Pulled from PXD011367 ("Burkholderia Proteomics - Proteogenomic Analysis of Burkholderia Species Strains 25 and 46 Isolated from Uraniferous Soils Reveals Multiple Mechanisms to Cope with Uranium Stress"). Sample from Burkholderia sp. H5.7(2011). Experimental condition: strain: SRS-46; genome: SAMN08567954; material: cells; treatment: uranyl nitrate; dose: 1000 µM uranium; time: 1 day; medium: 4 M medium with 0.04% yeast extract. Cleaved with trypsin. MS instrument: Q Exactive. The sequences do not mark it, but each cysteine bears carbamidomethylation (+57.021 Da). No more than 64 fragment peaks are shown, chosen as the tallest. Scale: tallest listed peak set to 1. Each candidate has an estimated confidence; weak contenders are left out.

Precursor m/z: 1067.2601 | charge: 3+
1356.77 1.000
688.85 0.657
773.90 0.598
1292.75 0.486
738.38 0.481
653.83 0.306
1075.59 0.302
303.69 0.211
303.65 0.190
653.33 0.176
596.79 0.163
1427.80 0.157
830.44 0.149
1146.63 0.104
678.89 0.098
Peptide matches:
1. DENGRPANPIAGIAVALLAPIAGALIQM(ox)AISR	90%
Mods: oxidation on M28
Chemical formula: C140H239N41O42S
Calculated mass: 3198.7547 Da
Precursor error: +1.2 ppm
Backbone bonds with an ion: 10 of 31
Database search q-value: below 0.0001
Order not shown by the fragments: D1-G12, P20-I21, G23-R32
Annotation: 1075.59 = y10+, 1146.63 = y11+, 1356.77 = y13+, 678.89 = y13++, 1427.80 = y14+, 596.79 = b12++, 653.33 = b13++, 688.85 = b14++, 738.38 = b15++, 773.90 = b16++, 830.44 = b17++